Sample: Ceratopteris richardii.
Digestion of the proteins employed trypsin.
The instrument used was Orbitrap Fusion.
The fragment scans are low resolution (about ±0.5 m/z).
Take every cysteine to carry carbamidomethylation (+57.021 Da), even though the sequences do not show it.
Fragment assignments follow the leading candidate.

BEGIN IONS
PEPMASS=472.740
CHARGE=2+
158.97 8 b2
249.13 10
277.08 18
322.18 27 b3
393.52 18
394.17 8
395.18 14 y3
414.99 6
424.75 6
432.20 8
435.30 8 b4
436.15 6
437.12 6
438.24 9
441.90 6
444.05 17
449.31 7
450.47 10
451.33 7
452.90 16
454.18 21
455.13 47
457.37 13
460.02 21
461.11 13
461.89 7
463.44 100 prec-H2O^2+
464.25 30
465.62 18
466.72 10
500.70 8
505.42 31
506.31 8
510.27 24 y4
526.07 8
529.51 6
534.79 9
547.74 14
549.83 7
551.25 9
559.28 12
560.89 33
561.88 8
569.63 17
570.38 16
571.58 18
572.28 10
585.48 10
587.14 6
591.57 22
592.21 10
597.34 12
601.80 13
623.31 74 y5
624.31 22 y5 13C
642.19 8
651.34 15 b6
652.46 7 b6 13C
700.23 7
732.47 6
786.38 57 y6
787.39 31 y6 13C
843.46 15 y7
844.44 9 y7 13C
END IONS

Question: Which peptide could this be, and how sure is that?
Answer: TGYLDTFK
Confidence in the match: confident

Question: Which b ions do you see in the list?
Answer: b2, b3, b4 and b6.

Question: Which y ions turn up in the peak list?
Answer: y3, y4, y5, y6 and y7.

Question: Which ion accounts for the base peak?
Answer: The peak at m/z 463.44 is the ion prec-H2O^2+, which here means the whole peptide after loss of water.